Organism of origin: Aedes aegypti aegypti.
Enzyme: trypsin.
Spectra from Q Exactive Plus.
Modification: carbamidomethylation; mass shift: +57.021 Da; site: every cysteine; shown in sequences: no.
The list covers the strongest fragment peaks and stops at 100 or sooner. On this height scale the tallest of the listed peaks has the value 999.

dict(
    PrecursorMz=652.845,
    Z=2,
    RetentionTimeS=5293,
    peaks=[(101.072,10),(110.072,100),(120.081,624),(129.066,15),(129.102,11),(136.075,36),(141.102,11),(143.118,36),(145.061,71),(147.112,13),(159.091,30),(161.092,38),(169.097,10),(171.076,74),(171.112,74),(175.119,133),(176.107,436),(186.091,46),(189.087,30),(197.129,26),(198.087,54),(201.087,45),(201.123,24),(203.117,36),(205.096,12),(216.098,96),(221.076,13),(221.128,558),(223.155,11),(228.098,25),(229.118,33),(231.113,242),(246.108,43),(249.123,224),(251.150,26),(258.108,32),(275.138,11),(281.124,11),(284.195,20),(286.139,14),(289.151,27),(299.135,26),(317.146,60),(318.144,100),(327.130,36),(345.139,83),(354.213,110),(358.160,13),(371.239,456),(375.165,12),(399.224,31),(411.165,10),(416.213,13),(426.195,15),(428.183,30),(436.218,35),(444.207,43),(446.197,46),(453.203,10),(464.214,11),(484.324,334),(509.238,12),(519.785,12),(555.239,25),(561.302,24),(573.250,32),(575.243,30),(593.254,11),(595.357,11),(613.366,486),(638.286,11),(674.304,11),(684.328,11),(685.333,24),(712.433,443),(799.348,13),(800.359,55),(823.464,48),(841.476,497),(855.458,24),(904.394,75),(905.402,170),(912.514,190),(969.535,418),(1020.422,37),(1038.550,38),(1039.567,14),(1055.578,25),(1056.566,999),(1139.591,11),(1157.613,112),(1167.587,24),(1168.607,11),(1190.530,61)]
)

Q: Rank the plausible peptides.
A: FTSGAEVEIPVR [confident, 99%]

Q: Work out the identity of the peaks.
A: 101.072: int. GA-CO; 120.081: Imm-F; 129.066: int. GA; 145.061: int. SG; 161.092: int. TS-CO; 171.076: int. TS-H2O; 175.119: y(1); 189.087: int. TS; 197.129: int. PV; 198.087: int. SGA-H2O; 201.087: int. AE; 201.123: int. EV-CO; 216.098: int. SGA; 221.128: a(2); 228.098: int. TSG-H2O; 229.118: int. EV; 231.113: b(2)-H2O; 246.108: int. TSG; 249.123: b(2); 258.108: int. GAE; 317.146: int. TSGA; 318.144: b(3)-H2O; 345.139: int. SGAE; 354.213: y(3)-NH3; 358.160: int. EVE; 371.239: y(3); 375.165: b(4)-H2O; 436.218: a(5); 464.214: b(5); 484.324: y(4); 519.785: y(10)-H2O++; 575.243: b(6)-H2O; 593.254: b(6); 595.357: y(5)-H2O; 613.366: y(5); 712.433: y(6); 823.464: y(7)-H2O; 841.476: y(7); 912.514: y(8); 969.535: y(9); 1038.550: y(10)-H2O; 1056.566: y(10); 1157.613: y(11)